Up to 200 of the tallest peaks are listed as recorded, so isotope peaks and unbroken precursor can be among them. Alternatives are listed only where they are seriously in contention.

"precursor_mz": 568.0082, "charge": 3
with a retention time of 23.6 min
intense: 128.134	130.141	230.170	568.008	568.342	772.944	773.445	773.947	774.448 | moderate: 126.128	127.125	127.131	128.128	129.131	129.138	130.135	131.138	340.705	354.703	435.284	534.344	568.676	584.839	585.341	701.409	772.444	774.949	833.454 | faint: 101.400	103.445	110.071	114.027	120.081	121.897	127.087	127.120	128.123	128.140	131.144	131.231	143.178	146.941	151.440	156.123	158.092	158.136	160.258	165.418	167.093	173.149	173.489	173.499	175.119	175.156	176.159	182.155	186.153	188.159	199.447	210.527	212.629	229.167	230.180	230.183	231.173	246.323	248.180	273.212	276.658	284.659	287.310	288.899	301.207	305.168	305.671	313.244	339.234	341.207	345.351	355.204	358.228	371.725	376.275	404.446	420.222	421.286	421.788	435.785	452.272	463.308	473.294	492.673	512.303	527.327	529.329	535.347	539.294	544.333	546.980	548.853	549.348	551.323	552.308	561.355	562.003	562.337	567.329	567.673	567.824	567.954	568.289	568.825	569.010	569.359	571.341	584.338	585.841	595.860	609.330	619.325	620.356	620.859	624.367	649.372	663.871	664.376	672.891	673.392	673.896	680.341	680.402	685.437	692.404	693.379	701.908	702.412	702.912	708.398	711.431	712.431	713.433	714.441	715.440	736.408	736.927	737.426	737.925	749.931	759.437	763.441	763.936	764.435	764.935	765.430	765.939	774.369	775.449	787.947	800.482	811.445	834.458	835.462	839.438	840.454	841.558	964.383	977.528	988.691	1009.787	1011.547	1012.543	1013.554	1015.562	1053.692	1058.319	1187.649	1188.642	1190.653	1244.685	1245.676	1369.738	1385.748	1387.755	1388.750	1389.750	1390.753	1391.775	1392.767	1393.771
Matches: {"(tmt)-AGPGK(tmt)PSDASK(tmt)": 0.99}
PTMs: a TMT 6/10/11-plex tag on the N-terminus, a TMT 6/10/11-plex tag on K5 and a TMT 6/10/11-plex tag on K11
Mass error: -0.1 ppm
Matched intensity: 61%
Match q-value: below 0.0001
Residues the ladder does not order: none
Matched peaks: [(126.128, "reporter ion"), (127.120, "reporter ion"), (127.125, "reporter ion"), (127.131, "reporter ion"), (128.123, "reporter ion"), (128.128, "reporter ion"), (128.134, "reporter ion"), (128.140, "reporter ion"), (129.131, "reporter ion"), (129.138, "reporter ion"), (130.135, "reporter ion"), (130.141, "reporter ion"), (131.138, "reporter ion"), (131.144, "reporter ion"), (230.170, "cleaved tag"), (231.173, "cleaved tag isotope"), (273.212, "a1"), (301.207, "b1"), (358.228, "b2"), (376.275, "y1"), (435.284, "b5^2+"), (435.785, "b5^2+ isotope"), (463.308, "y2"), (512.303, "b4"), (527.327, "b7^2+"), (534.344, "y3"), (535.347, "y3 isotope"), (562.003, "prec-H2O^3+"), (562.337, "prec-H2O^3+ isotope"), (568.008, "prec^3+"), (568.342, "prec^3+ isotope"), (568.676, "prec^3+ 2nd isotope"), (569.010, "prec^3+ 3rd isotope"), (569.359, "internal GPGK(tmt)"), (584.839, "b8^2+"), (585.341, "b8^2+ isotope"), (585.841, "b8^2+ 2nd isotope"), (595.860, "y7^2+"), (620.356, "b9^2+"), (620.859, "b9^2+ isotope"), (624.367, "y8^2+"), (649.372, "y4"), (663.871, "b10^2+"), (664.376, "b10^2+ isotope"), (672.891, "y9^2+"), (673.392, "y9^2+ isotope"), (673.896, "y9^2+ 2nd isotope"), (692.404, "y10-H2O^2+"), (701.409, "y10^2+"), (701.908, "y10^2+ isotope"), (702.412, "y10^2+ 2nd isotope"), (702.912, "y10^2+ 3rd isotope"), (736.408, "y5"), (811.445, "internal PGK(tmt)PSD"), (833.454, "y6"), (834.458, "y6 isotope"), (835.462, "y6 2nd isotope")]

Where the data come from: The specimen is from Sus scrofa domesticus. Sample conditions: strain: Large White; material: myocardial tissue. Peptides were produced with trypsin as the protease. Spectra were recorded on Orbitrap Fusion using HCD fragmentation.